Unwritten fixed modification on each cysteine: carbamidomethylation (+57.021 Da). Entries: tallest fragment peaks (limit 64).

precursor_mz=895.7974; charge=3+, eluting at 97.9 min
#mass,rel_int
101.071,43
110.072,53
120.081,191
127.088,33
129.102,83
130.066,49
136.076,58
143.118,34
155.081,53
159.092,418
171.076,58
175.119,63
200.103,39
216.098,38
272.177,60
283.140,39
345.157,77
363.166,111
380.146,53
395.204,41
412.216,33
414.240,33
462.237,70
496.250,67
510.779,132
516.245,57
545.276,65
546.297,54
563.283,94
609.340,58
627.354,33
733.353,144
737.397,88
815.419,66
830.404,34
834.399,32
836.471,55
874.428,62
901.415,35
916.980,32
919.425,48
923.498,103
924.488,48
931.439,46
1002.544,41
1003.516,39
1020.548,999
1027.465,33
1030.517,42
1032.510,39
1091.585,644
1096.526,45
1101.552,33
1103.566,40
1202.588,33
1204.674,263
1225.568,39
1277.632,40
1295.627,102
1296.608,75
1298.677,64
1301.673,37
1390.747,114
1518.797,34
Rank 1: FSQVTPTSFTAQWIAPSVQLTGYR, firm
Modified residues: none
Theoretical neutral mass: 2684.3599 Da
Error: +3.9 ppm
Share of listed intensity explained: 74%
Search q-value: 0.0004
Neutral mass: 2684.370 Da
Order taken from the database: F1-Q3, P6-T10, G22-Y23
Interpreted peaks: Q immonium (101.071); F immonium (120.081); Y immonium (136.076); W immonium (159.092); y1 (175.119); AQ internal (200.103); SQ internal (216.098); b3-H2O (345.157); b3 (363.166); y3 (395.204); PSVQ internal (412.216); b4 (462.237); y4 (496.250); y9++ (510.779); b5-H2O (545.276); y10++ (546.297); b5 (563.283); y5 (609.340); y6 (737.397); b8-H2O (830.404); y7 (836.471); y8 (923.498); y9-H2O (1002.544); y9-NH3 (1003.516); y9 (1020.548); y10 (1091.585); b10 (1096.526); y20-H2O++ (1103.566); y11 (1204.674); b12-H2O (1277.632); b12 (1295.627); y12 (1390.747); y13 (1518.797)

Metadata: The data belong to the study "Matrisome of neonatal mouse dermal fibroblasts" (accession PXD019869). The biological material was derived from Mus musculus. Experimental condition: material: extracellular matrix deposited by neonatal dermal fibroblasts; genotype: Spag17 heterozygous; extract: decellularized matrix, urea solubilized, deglycosylated, Lys-C/trypsin digest. For digestion, trypsin was used. Measurements were performed with LTQ Orbitrap Velos as the instrument.